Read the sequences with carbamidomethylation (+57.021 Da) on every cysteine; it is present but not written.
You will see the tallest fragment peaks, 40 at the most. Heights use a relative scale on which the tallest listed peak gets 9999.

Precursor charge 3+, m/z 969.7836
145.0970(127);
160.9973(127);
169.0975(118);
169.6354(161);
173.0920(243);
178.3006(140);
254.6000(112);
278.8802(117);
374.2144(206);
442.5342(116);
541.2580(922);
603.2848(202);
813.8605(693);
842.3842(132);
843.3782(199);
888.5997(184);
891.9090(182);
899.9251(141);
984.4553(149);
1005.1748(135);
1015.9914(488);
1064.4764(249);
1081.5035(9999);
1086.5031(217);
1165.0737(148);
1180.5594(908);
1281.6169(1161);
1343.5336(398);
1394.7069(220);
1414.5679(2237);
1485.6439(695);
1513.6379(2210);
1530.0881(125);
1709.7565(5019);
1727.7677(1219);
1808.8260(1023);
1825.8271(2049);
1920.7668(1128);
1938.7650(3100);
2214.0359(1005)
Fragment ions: 374.2144: y3, 603.2848: y5, 984.4553: y8, 1081.5035: y9, 541.2580: y9++, 1281.6169: y11, 1394.7069: y12, 173.0920: b2, 1343.5336: b12, 1414.5679: b13, 1513.6379: b14, 1727.7677: b16, 1064.4764: y9-NH3, 1709.7565: b16-H2O, 1808.8260: b17-H2O, 145.0970: a2, 1485.6439: a14, 169.0975: int. PA
First choice: TAEDYLGEPVTEAVITVPAYFNDAQR with a calcium ion in place of two protons (+37.947 Da) (unlocalised) (confidence 40%)

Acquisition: Proteolysis: trypsin. Data acquired on Orbitrap Fusion Lumos. Peaks come from MaxQuant's processed lists, in which most multiply charged fragments are given as 1+.